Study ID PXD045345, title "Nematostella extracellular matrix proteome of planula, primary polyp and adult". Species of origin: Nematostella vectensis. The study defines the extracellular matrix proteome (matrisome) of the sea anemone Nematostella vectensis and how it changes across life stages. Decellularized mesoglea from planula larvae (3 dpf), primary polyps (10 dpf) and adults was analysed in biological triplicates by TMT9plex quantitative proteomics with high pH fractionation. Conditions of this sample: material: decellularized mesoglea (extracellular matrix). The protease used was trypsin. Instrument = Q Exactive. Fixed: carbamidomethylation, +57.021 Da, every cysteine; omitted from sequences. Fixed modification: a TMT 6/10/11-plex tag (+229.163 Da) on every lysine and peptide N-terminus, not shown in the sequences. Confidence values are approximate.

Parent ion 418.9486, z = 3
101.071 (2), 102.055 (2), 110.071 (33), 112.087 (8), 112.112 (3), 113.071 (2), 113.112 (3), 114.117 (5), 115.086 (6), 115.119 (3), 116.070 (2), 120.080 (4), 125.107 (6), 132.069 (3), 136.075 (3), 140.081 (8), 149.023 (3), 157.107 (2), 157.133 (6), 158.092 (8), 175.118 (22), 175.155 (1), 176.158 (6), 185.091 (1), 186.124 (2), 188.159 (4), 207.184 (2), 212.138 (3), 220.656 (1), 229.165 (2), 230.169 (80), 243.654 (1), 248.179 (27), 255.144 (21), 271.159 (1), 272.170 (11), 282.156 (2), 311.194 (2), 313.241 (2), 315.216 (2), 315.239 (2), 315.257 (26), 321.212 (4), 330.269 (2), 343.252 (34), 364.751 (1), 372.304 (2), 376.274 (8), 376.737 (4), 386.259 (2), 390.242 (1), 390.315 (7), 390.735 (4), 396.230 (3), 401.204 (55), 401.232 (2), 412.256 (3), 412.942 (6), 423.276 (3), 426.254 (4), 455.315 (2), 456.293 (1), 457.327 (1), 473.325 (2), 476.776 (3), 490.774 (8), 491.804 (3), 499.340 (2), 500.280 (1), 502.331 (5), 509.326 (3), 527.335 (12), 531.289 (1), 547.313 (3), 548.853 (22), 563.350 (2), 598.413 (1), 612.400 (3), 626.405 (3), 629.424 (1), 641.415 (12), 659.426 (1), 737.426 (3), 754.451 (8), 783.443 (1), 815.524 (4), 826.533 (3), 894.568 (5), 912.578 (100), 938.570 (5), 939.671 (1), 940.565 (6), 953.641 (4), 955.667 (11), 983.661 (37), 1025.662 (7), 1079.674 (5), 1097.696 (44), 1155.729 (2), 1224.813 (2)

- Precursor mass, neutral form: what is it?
  From (m/z − 1.00728) × 3 we get 1253.824 Da.

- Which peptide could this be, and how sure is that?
  IPSVKPR - near certain

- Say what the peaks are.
  112.087 = imm. R-NH3, 157.107 = y1-H2O, 158.092 = y1-NH3, 175.118 = y1, 230.169 = tag ion, 255.144 = y2-NH3, 272.170 = y2, 315.216 = y3^2+, 315.257 = a1, 343.252 = b1, 364.751 = y4^2+, 412.942 = p-H2O^3+, 499.340 = a3, 509.326 = b3-H2O, 527.335 = b3, 598.413 = a4, 612.400 = y3-NH3, 626.405 = b4, 629.424 = y3, 641.415 = int PSVK, 815.524 = y5, 894.568 = y6-H2O, 912.578 = y6, 955.667 = a5, 983.661 = b5

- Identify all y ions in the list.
  y1, y2, y3, y4, y5 and y6.

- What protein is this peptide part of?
  Bactericidal permeability-increasing protein (NEMVEDRAFT_v1g239167, A7RLN8), residues 59 to 65.